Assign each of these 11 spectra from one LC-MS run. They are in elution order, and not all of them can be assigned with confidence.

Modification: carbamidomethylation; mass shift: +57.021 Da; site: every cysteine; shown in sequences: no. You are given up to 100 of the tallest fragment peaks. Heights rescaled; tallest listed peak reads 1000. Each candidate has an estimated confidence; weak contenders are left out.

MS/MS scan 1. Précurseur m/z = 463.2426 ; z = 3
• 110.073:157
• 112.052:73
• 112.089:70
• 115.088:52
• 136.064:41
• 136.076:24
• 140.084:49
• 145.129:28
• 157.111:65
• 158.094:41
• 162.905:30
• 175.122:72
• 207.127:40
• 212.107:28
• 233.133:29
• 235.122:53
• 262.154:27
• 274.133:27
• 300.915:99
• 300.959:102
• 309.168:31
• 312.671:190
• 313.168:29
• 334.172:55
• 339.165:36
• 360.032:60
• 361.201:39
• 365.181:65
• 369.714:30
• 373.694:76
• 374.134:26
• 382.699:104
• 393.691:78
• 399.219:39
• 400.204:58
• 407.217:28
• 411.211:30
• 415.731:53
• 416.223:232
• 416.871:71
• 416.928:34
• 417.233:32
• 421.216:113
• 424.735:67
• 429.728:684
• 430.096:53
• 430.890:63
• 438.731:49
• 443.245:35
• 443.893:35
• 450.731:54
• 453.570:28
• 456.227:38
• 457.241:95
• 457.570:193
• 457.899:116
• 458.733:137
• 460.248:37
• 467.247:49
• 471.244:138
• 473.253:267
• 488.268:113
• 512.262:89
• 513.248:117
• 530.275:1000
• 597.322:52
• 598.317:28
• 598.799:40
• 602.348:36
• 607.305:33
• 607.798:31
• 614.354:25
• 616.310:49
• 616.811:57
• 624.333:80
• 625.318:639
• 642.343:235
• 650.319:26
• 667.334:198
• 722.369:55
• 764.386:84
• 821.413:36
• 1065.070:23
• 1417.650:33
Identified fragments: none
What it could be: none found

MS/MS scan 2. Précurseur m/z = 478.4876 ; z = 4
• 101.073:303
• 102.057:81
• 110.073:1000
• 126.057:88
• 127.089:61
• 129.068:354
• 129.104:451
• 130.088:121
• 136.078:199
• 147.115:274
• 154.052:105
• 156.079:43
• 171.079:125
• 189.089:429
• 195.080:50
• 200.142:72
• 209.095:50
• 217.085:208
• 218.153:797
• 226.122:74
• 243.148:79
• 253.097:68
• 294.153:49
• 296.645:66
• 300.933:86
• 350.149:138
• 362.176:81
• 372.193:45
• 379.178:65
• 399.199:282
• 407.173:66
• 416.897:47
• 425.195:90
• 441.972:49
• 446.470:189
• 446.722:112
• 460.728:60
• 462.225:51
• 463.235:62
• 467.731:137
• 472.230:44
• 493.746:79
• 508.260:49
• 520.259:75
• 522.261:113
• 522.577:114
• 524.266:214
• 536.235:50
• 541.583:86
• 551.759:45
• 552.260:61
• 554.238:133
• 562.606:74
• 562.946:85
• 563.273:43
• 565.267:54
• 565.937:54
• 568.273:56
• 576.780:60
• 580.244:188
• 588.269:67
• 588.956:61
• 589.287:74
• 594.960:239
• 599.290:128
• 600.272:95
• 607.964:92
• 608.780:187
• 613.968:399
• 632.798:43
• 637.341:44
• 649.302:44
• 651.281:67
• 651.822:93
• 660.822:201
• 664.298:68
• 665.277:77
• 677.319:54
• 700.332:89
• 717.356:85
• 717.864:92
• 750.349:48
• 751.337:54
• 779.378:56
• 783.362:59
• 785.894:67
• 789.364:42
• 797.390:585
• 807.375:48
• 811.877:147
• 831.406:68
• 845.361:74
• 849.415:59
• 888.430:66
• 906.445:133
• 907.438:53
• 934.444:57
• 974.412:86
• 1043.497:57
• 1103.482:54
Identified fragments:
| m/z | ion |
|---|---|
| 101.073 | a2 |
| 102.057 | imm(E) |
| 110.073 | imm(H) |
| 129.068 | b2 |
| 129.104 | y1-H2O |
| 130.088 | y1-NH3 |
| 147.115 | y1 |
| 200.142 | y2-H2O |
| 218.153 | y2 |
| 226.122 | b3 |
| 253.097 | int. DH |
| 350.149 | int. PDH |
| 399.199 | y7 2+ |
| 407.173 | int. GPDH |
| 446.470 | y16 4+ |
| 446.722 | y16 4+ iso1 |
| 460.728 | y17 4+ |
| 462.225 | y4 |
| 463.235 | int. PDHI |
| 467.731 | y8 2+ |
| 508.260 | y9-H2O 2+ |
| 524.266 | y14 3+ |
| 562.606 | y15 3+ |
| 562.946 | y15 3+ iso1 |
| 565.267 | b16 3+ |
| 580.244 | int. PTHED |
| 594.960 | y16 3+ |
| 599.290 | y5 |
| 613.968 | y17 3+ |
| 649.302 | int. PDHIEG |
| 651.281 | int. PTHEDA |
| 651.822 | y12-H2O 2+ |
| 660.822 | y12 2+ |
| 700.332 | y6 |
| 779.378 | y7-H2O |
| 785.894 | y14 2+ |
| 797.390 | y7 |
| 934.444 | y8 |
What it could be:
  AGPDHIEGTVHPTHEDAK: 0.99
Modifications: none
Monoisotopic mass: 1909.8919 Da
Mass error: +15.4 ppm

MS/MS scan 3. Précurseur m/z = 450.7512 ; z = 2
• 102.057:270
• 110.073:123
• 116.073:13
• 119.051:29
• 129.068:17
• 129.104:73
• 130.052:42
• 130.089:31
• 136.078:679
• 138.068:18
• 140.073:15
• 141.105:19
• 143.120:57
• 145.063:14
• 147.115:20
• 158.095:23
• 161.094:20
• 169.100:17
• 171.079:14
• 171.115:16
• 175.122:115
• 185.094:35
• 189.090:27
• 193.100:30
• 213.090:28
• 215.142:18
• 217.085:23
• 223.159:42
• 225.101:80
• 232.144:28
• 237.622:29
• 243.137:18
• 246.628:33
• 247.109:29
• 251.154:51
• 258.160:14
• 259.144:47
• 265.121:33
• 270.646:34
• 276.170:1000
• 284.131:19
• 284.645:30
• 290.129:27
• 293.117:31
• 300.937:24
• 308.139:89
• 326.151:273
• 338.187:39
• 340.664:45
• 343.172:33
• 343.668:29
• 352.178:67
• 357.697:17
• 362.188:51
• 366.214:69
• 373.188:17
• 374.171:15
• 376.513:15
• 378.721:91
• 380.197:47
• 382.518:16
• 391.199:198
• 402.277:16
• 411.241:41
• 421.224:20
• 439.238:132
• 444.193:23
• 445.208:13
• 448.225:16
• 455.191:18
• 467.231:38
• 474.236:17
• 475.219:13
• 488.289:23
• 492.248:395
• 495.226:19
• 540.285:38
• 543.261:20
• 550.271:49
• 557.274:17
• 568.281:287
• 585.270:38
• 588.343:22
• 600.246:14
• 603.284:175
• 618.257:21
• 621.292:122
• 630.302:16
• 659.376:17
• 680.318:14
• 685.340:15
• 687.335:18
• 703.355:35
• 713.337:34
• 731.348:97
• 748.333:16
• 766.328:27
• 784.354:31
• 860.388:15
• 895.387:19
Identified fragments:
| m/z | ion |
|---|---|
| 129.104 | y1-H2O |
| 130.089 | y1-NH3 |
| 145.063 | b2 |
| 147.115 | y1 |
| 378.721 | y8 2+ |
| 402.277 | y4 |
| 588.343 | y6 |
| 659.376 | y7 |
What it could be:
  GSPAAN(deam)VGVK: 0.50

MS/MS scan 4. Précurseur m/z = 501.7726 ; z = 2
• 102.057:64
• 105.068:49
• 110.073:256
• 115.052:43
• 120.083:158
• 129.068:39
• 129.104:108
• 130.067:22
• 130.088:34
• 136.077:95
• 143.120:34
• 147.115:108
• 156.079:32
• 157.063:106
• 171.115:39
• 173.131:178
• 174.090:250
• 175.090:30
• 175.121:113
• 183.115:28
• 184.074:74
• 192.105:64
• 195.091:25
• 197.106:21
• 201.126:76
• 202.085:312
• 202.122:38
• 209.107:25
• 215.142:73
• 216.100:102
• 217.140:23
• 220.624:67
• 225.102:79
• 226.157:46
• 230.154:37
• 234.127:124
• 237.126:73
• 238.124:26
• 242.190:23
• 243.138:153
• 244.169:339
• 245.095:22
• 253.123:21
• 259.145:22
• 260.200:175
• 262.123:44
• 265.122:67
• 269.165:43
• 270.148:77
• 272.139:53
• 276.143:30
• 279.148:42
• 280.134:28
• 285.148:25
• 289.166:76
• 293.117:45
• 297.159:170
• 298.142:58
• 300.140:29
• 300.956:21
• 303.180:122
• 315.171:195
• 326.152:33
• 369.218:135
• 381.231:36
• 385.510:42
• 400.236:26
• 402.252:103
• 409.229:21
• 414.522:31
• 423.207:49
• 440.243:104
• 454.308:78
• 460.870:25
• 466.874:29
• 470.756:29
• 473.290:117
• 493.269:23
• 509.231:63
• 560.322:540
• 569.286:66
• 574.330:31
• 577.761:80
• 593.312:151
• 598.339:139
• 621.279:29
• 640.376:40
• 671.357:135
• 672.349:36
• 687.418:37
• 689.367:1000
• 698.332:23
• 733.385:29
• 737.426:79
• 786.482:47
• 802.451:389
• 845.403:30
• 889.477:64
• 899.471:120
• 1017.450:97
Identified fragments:
| m/z | ion |
|---|---|
| 102.057 | imm(E) |
| 129.104 | y1-H2O |
| 130.088 | y1-NH3 |
| 136.077 | imm(Y) |
| 147.115 | y1 |
| 237.126 | a2 |
| 242.190 | y2-H2O |
| 260.200 | y2 |
| 265.122 | b2 |
| 369.218 | y7 2+ |
| 454.308 | y4 |
| 640.376 | y6 |
| 737.426 | y7 |
What it could be:
  YTPGEPPIK picked at isotope +1: 0.55

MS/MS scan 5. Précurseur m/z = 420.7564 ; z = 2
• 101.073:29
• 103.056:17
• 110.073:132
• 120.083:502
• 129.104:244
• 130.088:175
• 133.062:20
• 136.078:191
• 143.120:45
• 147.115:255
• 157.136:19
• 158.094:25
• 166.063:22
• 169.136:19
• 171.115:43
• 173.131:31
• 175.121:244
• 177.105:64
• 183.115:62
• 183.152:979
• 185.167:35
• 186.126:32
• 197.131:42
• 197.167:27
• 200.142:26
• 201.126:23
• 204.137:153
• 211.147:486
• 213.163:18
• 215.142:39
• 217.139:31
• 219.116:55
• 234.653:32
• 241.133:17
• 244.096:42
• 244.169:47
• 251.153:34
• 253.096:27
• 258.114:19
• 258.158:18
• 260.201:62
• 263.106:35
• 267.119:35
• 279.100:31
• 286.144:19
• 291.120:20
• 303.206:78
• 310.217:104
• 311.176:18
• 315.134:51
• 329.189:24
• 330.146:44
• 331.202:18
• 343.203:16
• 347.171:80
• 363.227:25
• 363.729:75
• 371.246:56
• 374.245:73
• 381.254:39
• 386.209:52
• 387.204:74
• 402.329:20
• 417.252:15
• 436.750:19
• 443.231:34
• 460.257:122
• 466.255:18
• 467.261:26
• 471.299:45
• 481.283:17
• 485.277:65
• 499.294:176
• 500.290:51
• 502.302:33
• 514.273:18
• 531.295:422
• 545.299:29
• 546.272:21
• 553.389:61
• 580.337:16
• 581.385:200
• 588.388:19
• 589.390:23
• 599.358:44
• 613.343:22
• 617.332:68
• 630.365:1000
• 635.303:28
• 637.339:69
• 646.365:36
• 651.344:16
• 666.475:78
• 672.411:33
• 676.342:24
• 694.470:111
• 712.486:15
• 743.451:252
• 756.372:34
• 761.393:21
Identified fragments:
| m/z | ion |
|---|---|
| 143.120 | int. VA-CO |
| 158.094 | y1-NH3 |
| 171.115 | int. VA |
| 175.121 | y1 |
| 183.152 | a2 |
| 185.167 | int. IV-CO |
| 211.147 | b2 |
| 213.163 | int. IV |
| 286.144 | int. LGD |
| 310.217 | b3 |
| 330.146 | y3-NH3 |
| 347.171 | y3 |
| 363.227 | y7-H2O 2+ |
| 381.254 | b4 |
| 443.231 | y4-NH3 |
| 460.257 | y4 |
| 514.273 | y5-NH3 |
| 531.295 | y5 |
| 613.343 | y6-NH3 |
| 630.365 | y6 |
| 743.451 | y7 |
What it could be:
  PIVALGDR: 0.99
Modifications: none
Monoisotopic mass: 839.4865 Da
Mass error: +14.0 ppm

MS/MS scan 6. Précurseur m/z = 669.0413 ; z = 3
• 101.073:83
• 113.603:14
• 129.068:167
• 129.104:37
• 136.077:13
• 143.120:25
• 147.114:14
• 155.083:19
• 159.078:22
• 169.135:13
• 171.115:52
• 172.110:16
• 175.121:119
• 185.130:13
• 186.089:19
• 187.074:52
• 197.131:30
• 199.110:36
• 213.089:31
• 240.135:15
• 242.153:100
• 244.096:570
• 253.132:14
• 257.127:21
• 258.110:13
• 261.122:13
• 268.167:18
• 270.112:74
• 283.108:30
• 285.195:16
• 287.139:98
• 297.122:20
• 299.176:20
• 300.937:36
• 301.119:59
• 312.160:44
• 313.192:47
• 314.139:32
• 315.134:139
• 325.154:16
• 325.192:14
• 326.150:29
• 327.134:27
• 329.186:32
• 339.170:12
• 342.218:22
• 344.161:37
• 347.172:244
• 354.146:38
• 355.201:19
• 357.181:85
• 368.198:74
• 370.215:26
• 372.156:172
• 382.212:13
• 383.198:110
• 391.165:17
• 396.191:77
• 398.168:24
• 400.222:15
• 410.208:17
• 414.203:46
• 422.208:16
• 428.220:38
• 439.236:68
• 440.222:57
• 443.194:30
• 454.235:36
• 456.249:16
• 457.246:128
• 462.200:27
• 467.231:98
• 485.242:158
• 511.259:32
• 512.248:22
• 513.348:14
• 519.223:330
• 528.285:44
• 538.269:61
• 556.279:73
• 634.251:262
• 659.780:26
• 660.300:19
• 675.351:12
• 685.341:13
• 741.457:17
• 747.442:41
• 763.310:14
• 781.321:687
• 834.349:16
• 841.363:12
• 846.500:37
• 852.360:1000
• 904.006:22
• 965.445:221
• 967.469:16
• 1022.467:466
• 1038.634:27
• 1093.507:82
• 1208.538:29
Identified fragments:
| m/z | ion |
|---|---|
| 129.104 | y1-H2O |
| 147.114 | y1 |
| 171.115 | a2 |
| 199.110 | b2 |
| 314.139 | b3 |
| 512.248 | b5 |
| 513.348 | y5 |
| 741.457 | y7 |
| 747.442 | y14 2+ |
| 846.500 | y16 2+ |
| 904.006 | y17 2+ |
| 1038.634 | y10 |
What it could be:
  TPDPTPTEKPTVVEPVAVK: 0.45

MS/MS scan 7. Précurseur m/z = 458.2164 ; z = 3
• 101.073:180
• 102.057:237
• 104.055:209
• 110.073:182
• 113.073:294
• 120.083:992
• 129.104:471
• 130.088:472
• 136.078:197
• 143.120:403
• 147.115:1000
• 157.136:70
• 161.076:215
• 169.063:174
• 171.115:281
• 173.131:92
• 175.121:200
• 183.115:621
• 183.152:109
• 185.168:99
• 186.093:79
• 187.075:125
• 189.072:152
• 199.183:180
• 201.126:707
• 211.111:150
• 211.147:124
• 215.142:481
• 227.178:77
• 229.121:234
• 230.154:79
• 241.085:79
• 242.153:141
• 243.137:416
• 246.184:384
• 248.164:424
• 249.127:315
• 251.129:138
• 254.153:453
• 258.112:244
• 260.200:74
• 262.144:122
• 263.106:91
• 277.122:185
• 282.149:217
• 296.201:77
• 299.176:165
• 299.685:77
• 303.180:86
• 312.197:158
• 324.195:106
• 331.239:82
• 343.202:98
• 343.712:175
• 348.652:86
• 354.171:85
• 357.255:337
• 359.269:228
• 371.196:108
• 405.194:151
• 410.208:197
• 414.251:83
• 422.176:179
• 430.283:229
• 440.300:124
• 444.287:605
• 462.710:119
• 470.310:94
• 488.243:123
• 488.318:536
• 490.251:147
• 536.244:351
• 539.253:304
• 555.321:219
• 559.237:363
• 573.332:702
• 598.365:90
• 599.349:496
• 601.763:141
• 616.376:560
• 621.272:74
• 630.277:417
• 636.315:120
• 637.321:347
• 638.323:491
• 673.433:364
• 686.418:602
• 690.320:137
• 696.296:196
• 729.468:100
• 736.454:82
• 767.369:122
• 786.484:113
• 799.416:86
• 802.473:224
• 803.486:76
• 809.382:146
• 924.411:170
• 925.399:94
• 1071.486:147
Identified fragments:
| m/z | ion |
|---|---|
| 104.055 | imm(M) |
| 110.073 | imm(H) |
| 120.083 | imm(F) |
| 129.104 | y1-H2O |
| 130.088 | y1-NH3 |
| 143.120 | a2 |
| 147.115 | y1 |
| 171.115 | b2 |
| 262.144 | y2 |
| 348.652 | y5 2+ |
| 405.194 | y6 2+ |
| 422.176 | y3 |
| 462.710 | y7 2+ |
| 536.244 | y8 2+ |
| 559.237 | y4 |
| 601.763 | y9 2+ |
| 621.272 | y10-H2O 2+ |
| 630.277 | y10 2+ |
| 696.296 | y5 |
| 809.382 | y6 |
| 924.411 | y7 |
| 1071.486 | y8 |
What it could be:
  LGMFDLHHCDK: 0.75

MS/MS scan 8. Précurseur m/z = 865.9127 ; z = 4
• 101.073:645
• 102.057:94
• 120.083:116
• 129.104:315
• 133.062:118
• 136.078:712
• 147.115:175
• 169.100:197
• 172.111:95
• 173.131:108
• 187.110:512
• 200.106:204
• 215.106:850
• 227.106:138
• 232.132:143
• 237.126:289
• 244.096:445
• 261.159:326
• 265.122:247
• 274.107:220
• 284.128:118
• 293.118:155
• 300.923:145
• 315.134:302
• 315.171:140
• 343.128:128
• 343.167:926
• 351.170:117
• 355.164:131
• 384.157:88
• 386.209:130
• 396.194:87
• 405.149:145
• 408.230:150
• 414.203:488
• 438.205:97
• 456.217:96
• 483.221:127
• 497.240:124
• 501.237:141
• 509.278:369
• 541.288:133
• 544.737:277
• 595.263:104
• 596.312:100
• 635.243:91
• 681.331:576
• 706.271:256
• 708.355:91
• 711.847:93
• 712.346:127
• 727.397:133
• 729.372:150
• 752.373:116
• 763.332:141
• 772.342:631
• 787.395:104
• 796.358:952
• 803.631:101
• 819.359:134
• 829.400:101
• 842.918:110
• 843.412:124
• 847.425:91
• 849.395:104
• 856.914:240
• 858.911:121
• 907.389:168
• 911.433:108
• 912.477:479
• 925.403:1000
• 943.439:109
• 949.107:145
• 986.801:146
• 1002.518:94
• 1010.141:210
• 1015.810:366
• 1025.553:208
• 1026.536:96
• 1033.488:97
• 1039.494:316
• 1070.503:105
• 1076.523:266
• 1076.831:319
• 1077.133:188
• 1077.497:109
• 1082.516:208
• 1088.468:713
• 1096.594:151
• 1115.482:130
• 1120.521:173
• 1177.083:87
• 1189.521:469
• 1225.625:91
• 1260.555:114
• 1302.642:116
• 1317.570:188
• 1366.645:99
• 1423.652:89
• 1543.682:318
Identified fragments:
| m/z | ion |
|---|---|
| 101.073 | imm(Q) |
| 102.057 | imm(E) |
| 120.083 | imm(F) |
| 129.104 | y1-H2O |
| 136.078 | imm(Y) |
| 147.115 | y1 |
| 172.111 | int. QA-CO |
| 187.110 | a2 |
| 200.106 | int. QA |
| 215.106 | b2 |
| 227.106 | int. PE |
| 237.126 | int. TY-CO |
| 244.096 | int. DQ |
| 261.159 | y2 |
| 265.122 | int. TY |
| 274.107 | int. GES |
| 284.128 | int. PEG |
| 293.118 | int. YE |
| 315.134 | int. DQA |
| 315.171 | a3 |
| 343.167 | b3 |
| 355.164 | int. PEGA |
| 386.209 | a4 |
| 396.194 | b4-H2O |
| 408.230 | y3 |
| 414.203 | b4 |
| 456.217 | int. PEGAT |
| 483.221 | b5-H2O |
| 501.237 | b5 |
| 509.278 | y4 |
| 544.737 | y9 2+ |
| 595.263 | y10 2+ |
| 596.312 | b6-H2O |
| 681.331 | y6 |
| 763.332 | y14-H2O 2+ |
| 772.342 | y14 2+ |
| 796.358 | y7 |
| 907.389 | y8-H2O |
| 925.403 | y8 |
| 949.107 | y26 3+ |
| 986.801 | y27 3+ |
| 1015.810 | y28 3+ |
| 1039.494 | y29 3+ |
| 1088.468 | y9 |
| 1120.521 | y31 3+ |
| 1177.083 | b23-H2O 2+ |
| 1189.521 | y10 |
| 1260.555 | y11 |
| 1317.570 | y12 |
| 1543.682 | y14 |
What it could be:
  VDQASLNGESDEAKKETLPEGATYEDGDTFNK picked at isotope +2: 0.70
  VDQASLN(deam)GESDEAKKETLPEGATYEDGDTFNK picked at isotope +1: 0.25
The extra dalton could be deamidation or an isotope peak.

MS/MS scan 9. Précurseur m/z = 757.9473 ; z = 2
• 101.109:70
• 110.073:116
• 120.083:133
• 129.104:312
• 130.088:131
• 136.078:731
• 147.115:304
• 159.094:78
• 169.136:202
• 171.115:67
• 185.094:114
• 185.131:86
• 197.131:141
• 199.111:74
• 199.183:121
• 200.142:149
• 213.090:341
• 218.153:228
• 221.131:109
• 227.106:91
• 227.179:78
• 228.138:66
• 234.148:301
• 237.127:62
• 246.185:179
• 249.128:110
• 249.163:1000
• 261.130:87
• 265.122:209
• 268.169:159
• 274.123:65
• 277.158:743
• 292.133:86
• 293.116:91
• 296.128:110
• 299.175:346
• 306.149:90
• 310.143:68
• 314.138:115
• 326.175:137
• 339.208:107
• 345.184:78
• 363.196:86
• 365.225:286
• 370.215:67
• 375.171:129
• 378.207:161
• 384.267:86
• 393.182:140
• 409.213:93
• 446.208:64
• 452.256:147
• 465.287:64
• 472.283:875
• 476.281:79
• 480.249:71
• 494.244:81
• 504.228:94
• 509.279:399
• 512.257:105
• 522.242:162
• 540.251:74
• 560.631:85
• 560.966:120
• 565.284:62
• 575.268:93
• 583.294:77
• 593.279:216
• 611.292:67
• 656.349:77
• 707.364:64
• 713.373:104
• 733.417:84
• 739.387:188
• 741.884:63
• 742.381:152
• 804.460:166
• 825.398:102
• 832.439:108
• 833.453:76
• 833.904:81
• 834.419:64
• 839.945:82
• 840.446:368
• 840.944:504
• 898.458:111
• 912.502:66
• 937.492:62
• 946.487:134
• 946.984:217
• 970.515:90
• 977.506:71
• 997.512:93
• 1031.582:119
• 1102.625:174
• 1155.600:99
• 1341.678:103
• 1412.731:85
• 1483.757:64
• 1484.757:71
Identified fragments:
| m/z | ion |
|---|---|
| 101.109 | imm(K) |
| 129.104 | y1-H2O |
| 130.088 | y1-NH3 |
| 147.115 | y1 |
| 185.131 | b2 |
| 246.185 | y2 |
| 299.175 | b3 |
| 465.287 | b5-H2O |
| 733.417 | y7 |
| 804.460 | y8 |
| 1031.582 | y10 |
| 1102.625 | y11 |
What it could be:
  IANIANLAAESSIVK picked at isotope +1: 0.90
Modifications: none
Monoisotopic mass: 1512.8512 Da

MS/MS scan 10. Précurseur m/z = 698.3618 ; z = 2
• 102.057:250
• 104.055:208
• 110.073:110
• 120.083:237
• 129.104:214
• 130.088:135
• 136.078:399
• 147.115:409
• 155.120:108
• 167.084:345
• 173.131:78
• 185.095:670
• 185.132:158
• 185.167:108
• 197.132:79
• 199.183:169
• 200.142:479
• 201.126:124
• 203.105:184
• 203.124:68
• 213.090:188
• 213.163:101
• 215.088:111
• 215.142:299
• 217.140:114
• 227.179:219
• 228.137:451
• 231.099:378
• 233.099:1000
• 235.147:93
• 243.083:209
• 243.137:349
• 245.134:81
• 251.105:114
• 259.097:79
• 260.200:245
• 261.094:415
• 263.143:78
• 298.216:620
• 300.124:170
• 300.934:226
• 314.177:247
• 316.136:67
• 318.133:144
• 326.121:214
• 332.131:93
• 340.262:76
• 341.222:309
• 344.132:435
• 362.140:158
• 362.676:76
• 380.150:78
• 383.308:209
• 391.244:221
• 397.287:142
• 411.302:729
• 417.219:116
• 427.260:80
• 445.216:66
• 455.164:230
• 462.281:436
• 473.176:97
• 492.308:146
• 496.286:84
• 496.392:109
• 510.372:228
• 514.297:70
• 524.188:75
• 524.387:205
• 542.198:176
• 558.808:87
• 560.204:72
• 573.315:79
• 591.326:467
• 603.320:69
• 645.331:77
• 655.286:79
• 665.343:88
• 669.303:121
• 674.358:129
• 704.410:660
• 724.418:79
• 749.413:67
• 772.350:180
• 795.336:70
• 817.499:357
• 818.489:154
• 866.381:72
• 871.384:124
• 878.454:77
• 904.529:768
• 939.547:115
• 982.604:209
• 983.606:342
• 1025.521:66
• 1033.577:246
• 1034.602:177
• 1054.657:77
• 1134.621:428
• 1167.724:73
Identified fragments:
| m/z | ion |
|---|---|
| 102.057 | a1 |
| 104.055 | imm(M) |
| 129.104 | y1-H2O |
| 130.088 | y1-NH3 |
| 147.115 | y1 |
| 233.099 | a2 |
| 243.083 | b2-H2O |
| 260.200 | y2 |
| 261.094 | b2 |
| 300.124 | int. TES-H2O |
| 314.177 | int. LEA |
| 318.133 | int. TES |
| 332.131 | int. EAM |
| 344.132 | b3-H2O |
| 362.140 | b3 |
| 391.244 | y3 |
| 427.260 | int. LLEA |
| 445.216 | int. LEAM |
| 462.281 | y4 |
| 473.176 | b4-H2O |
| 558.808 | y10-H2O 2+ |
| 560.204 | b5-H2O |
| 573.315 | y5-H2O |
| 591.326 | y5 |
| 704.410 | y6 |
| 817.499 | y7 |
| 904.529 | y8 |
| 1033.577 | y9 |
| 1134.621 | y10 |
What it could be:
  EMTESLLEAMLK picked at isotope +1: 0.99
Modifications: none
Monoisotopic mass: 1393.6833 Da

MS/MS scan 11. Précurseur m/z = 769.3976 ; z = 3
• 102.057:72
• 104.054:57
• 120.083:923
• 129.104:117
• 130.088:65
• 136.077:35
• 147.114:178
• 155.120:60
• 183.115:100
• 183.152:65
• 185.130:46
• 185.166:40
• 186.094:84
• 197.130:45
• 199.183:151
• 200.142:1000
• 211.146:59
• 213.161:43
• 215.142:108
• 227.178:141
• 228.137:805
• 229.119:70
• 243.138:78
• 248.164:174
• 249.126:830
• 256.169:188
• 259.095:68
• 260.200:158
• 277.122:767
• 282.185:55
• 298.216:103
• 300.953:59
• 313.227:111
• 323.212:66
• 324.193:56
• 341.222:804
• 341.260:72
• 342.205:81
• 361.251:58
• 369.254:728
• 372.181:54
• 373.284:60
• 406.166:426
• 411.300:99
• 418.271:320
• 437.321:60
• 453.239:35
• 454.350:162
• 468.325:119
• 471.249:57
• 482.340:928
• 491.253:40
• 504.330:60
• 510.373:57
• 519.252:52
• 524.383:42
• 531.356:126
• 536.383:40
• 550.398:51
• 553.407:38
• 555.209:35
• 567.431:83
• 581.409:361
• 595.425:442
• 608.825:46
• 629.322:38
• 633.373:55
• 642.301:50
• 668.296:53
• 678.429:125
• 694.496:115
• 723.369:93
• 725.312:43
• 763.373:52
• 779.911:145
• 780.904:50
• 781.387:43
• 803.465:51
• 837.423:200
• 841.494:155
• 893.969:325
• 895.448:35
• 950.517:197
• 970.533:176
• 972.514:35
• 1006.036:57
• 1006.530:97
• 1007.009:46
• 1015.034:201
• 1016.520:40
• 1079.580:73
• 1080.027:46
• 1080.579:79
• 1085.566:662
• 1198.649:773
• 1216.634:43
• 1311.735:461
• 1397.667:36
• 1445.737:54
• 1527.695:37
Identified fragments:
| m/z | ion |
|---|---|
| 102.057 | imm(E) |
| 104.054 | imm(M) |
| 120.083 | imm(F) |
| 129.104 | y1-H2O |
| 130.088 | y1-NH3 |
| 147.114 | y1 |
| 249.126 | a2 |
| 260.200 | y2 |
| 277.122 | b2 |
| 342.205 | int. ILD |
| 372.181 | int. EEI |
| 373.284 | y3 |
| 406.166 | b3 |
| 471.249 | int. EILD |
| 491.253 | a4 |
| 504.330 | y4 |
| 519.252 | b4 |
| 608.825 | y10 2+ |
| 633.373 | y5 |
| 723.369 | y12 2+ |
| 779.911 | y13 2+ |
| 837.423 | y14 2+ |
| 893.969 | y15 2+ |
| 950.517 | y16 2+ |
| 1006.036 | y17-H2O 2+ |
| 1006.530 | y17-NH3 2+ |
| 1015.034 | y17 2+ |
| 1080.027 | b18 2+ |
| 1198.649 | y10-H2O |
| 1445.737 | y12 |
What it could be:
  FEEILDINDHEFAVEMLLK picked at isotope +1: 0.99
Modifications: none
Monoisotopic mass: 2304.1348 Da

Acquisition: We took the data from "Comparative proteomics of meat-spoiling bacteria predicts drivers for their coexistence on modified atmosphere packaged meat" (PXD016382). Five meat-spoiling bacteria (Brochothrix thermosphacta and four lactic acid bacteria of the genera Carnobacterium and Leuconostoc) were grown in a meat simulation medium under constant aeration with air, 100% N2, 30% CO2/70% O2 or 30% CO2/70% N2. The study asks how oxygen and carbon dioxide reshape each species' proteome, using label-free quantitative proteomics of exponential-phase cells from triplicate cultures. Conditions of this sample: material: bacterial cells; medium: meat simulation medium; time: exponential growth phase. Digested with trypsin. The spectra come from Q Exactive HF-X, and fragmentation was by HCD.